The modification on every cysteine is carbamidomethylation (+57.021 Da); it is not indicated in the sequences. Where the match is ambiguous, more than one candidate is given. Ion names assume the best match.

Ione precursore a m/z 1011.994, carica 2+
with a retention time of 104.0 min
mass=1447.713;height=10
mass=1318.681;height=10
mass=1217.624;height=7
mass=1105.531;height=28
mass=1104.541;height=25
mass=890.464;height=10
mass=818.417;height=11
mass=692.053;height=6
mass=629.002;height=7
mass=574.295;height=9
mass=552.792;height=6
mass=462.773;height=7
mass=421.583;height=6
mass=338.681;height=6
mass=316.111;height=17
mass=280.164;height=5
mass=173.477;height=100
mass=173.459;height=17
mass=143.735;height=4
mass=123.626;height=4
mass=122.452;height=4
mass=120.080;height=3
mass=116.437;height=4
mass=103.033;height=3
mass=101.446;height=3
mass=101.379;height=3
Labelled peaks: immonium F (120.080), b3 (316.111), y5 (574.295), y7 (818.417), y10 (1104.541), y11 (1217.624), y12 (1318.681), y13 (1447.713)
ID: AEDLFETISQAMLNAVDR
Estimated probability: 90%
Chemical formula: C86H139N23O31S; Theoretical neutral mass: 2021.9728 Da; Share of listed intensity explained: 29%; Bond coverage: 7 of 17; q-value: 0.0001; Species: Labeo rohita

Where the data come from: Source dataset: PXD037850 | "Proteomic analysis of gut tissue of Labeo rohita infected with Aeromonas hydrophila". The sample was sourced from Labeo rohita. Digest: trypsin. Acquired on Orbitrap Fusion with HCD.